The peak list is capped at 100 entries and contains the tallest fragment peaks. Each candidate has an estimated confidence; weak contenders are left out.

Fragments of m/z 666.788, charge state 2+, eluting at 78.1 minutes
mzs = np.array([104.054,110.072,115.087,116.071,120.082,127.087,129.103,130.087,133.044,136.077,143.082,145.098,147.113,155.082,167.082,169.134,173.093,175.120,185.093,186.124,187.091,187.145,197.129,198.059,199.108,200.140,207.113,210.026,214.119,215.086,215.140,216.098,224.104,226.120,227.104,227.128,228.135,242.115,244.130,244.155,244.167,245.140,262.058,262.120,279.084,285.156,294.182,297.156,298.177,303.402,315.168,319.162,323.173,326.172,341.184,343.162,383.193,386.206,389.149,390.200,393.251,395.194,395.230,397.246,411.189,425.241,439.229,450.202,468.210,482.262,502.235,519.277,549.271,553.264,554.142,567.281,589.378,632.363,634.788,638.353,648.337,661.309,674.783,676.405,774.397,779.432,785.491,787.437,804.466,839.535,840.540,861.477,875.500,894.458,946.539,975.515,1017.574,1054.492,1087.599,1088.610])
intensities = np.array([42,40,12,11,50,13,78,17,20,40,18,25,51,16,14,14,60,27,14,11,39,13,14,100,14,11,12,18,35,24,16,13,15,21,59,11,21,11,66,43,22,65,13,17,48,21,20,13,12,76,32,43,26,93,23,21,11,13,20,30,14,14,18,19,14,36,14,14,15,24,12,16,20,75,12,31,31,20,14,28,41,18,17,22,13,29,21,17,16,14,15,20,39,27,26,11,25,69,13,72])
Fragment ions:
mz,ion
104.05,immonium M
129.10,y1-H2O
130.09,y1-NH3
133.04,immonium C(cam)
136.08,immonium Y
147.11,y1
215.09,b2-CH4SO
244.13,y2-H2O
279.08,b2
319.16,y3
389.15,internal C[Carbamidomethyl]DI
390.20,y4
502.24,internal C[Carbamidomethyl]DII
553.26,y5
554.14,b4
634.79,prec-CH4SO^2
648.34,y6-H2O
779.43,y7
894.46,y8
1054.49,y9
Sequence: MM[Oxidation]C[Carbamidomethyl]DIIYAGDK 75%; M[Oxidation]MC[Carbamidomethyl]DIIYAGDK 25%
Protein match: Probable enoyl-CoA hydratase, mitochondrial (Echs1, Q7JR58)
Protein positions: 152-162
Neutral mass: 1331.561 Da

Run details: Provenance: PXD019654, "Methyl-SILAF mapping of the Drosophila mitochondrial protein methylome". The sample was taken from Drosophila melanogaster. Digestion: trypsin. Fragmentation technique: HCD.